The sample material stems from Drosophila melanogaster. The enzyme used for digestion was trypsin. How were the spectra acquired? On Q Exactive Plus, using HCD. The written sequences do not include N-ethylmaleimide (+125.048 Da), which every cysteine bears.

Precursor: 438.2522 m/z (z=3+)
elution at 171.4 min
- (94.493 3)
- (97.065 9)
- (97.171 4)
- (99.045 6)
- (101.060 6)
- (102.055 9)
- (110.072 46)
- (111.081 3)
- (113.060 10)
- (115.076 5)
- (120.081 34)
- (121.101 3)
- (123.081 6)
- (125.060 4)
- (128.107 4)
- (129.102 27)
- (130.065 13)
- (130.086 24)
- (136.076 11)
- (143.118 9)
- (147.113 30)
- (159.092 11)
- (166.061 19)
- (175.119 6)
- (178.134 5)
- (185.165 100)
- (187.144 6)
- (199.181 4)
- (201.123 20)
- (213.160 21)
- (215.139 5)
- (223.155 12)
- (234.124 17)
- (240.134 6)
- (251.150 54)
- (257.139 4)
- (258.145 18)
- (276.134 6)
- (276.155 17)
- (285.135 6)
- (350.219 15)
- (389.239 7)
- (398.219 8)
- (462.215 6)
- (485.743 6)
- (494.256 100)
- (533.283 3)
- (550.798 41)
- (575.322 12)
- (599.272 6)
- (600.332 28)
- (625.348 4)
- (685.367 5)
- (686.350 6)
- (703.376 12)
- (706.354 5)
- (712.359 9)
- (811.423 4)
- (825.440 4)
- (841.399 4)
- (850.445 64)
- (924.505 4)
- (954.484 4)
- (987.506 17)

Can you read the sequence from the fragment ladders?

Precursor neutral mass is 1311.735 Da (m/z 438.2522, charge state 3+).

The y ladder begins at 19.018 (water plus a proton) and is read from the C-terminus:
y1 147.113: +128.095 = K
y2 276.155: +129.042 = E
y3 389.239: +113.084 = L/I
y4 575.322: +186.083 = W
y5 703.376: +128.054 = Q
y6 850.445: +147.069 = F
y7 987.506: +137.061 = H
Beyond the last y ion, up to the whole peptide (MH+): 325.24 = unidentified residues

Take a proton (1.007) as the start and read the b series from the N-terminus:
b2 213.160: +212.153 = a gap that may be L/I + V (this step gives no order)
b? 924.505: +711.345 = unidentified residues
MH+ less water exceeds the last b ion by 370.23, corresponding to unidentified residues

From b 213.160, y 987.506 and the neutral mass: 113.08 = L/I

What the steps support is [gap 212.153]LHFQWLEK; they leave the rest open. Leu and Ile weigh the same, so both are written L.

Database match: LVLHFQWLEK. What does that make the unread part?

212.153: LV, 212.152 by calculation
Peptide mass: 1311.734 Da (calculated).

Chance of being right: 0.99
Matched peaks: 102.06 immonium E; 110.07 immonium H; 120.08 immonium F; 129.10 y1-H2O; 130.09 y1-NH3; 147.11 y1; 159.09 immonium W; 185.17 a2; 213.16 b2; 223.16 internal-LH-CO; 251.15 internal-LH; 257.14 internal-HF-CO; 258.15 y2-H2O; 276.13 internal-FQ; 276.16 y2; 285.14 internal-HF; 350.22 internal-VLH; 389.24 y3; 398.22 internal-LHF; 462.22 internal-FQW; 485.74 y7-NH3++; 494.26 y7++; 550.80 y8++; 575.32 y4; 599.27 internal-HFQW; 600.33 y9++; 685.37 y5-H2O; 686.35 y5-NH3; 703.38 y5; 850.45 y6; 924.51 b7; 987.51 y7